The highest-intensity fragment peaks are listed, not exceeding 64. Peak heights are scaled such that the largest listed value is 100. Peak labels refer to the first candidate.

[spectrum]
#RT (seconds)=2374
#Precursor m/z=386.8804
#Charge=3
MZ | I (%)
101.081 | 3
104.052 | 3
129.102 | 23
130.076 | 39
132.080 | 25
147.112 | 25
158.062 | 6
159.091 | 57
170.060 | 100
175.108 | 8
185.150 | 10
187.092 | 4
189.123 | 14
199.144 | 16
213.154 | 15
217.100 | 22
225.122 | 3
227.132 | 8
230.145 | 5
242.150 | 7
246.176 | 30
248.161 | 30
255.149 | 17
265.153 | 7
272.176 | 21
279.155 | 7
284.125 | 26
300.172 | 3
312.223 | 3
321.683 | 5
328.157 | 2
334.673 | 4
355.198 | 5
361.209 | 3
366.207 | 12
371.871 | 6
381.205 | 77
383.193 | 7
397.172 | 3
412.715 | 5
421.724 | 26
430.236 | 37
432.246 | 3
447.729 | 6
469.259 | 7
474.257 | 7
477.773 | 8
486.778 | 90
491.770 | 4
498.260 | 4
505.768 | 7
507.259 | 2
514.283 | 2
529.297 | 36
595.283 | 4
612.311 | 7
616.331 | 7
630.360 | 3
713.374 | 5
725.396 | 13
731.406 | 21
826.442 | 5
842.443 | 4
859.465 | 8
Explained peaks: y1-H2O (129.102) | y1 (147.112) | immonium W (159.091) | int(LQ) (242.150) | y2 (248.161) | a2 (272.176) | b2 (300.172) | y6²⁺ (366.207) | precursor-NH3³⁺ (381.205) | y7-NH3²⁺ (421.724) | y7²⁺ (430.236) | b7-NH3²⁺ (447.729) | y4 (474.257) | y8-H2O²⁺ (477.773) | y8²⁺ (486.778) | y5 (630.360) | y6 (731.406) | y7-NH3 (842.443) | y7 (859.465)
Plausible peptides:
1) WLQTRPETK	99%
PTMs: none
Calculated monoisotopic mass: 1157.6193 Da
Matched intensity: 47%
Bonds covered: 7 of 8
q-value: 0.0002
Order not fixed by the main ion series: P6-E7

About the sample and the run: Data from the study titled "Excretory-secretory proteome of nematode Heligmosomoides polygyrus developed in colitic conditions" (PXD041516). The origin of the sample is Heligmosomoides polygyrus bakeri. Experimental condition: material: excretory-secretory products; time: L4 stage (6 days post infection). The digestion used trypsin. Analysis was carried out on LTQ Orbitrap Elite.